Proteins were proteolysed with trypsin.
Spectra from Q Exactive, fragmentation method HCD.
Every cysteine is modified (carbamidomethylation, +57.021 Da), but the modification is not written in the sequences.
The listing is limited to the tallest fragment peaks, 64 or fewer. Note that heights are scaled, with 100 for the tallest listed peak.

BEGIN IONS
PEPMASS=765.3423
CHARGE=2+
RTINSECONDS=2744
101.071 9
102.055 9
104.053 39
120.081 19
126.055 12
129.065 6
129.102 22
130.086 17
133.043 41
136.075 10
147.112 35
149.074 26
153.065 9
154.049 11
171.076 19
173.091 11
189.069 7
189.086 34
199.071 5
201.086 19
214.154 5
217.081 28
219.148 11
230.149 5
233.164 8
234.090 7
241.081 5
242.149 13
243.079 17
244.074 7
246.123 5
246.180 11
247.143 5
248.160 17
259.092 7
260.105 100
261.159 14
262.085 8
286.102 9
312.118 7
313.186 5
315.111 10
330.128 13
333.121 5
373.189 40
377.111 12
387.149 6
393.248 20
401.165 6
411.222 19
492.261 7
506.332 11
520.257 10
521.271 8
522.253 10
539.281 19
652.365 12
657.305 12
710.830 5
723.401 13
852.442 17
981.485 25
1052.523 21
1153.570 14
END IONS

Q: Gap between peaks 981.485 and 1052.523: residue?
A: It works out to 71.038, which fits alanine (A) (residue mass 71.037).

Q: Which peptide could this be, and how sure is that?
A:
  SECTAEEAIQYTK (prob. 0.99)

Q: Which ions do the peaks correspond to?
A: Imm-Q at 101.071, Imm-E at 102.055, y1-H2O at 129.102, y1-NH3 at 130.086, Imm-C(cam) at 133.043, Imm-Y at 136.075, y1 at 147.112, a2 at 189.086, b2-H2O at 199.071, b2 at 217.081, y2-H2O at 230.149, y2 at 248.160, internal AEE-H2O at 312.118, internal AIQ at 313.186, internal CTA-H2O at 315.111, internal AEE at 330.128, internal CTA at 333.121, b3 at 377.111, internal AEEA at 401.165, y3 at 411.222, y4-H2O at 521.271, y4-NH3 at 522.253, y4 at 539.281, y5 at 652.365, y11++ at 657.305, y6 at 723.401, y7 at 852.442, y8 at 981.485, y9 at 1052.523, y10 at 1153.570